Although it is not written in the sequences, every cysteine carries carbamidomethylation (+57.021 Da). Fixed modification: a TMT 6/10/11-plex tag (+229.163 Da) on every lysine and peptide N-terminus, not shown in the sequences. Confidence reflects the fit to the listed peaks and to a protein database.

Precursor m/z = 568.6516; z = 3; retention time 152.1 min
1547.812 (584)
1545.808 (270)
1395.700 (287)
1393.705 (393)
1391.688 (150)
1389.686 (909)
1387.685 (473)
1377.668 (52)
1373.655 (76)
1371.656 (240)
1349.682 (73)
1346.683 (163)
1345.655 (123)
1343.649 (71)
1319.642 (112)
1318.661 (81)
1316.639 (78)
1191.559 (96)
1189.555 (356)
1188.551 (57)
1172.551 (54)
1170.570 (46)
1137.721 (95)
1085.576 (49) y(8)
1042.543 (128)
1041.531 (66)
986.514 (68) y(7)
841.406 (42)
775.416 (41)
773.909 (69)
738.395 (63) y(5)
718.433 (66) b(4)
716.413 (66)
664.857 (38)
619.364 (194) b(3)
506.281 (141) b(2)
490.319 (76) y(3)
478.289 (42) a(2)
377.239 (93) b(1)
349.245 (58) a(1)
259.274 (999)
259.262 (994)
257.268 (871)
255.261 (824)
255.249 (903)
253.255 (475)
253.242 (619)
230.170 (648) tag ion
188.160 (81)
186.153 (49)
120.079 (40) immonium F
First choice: FELVFTPEGGK plus a sodium ion in place of a proton (+21.982 Da), site not determined [uncertain]
Precursor neutral mass: 1702.933 Da

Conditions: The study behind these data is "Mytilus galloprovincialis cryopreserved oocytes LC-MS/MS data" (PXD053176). The biological material was derived from Mytilus galloprovincialis. Recorded for this sample: material: oocytes; multiplexed conditions: seawater control, DMSO 1.5 M, ethylene glycol 1.5 M, each cryoprotectant with flash freezing or monitored slow freezing; fraction: 6. Proteolysis: trypsin. Note that the instrument was LTQ Orbitrap Elite.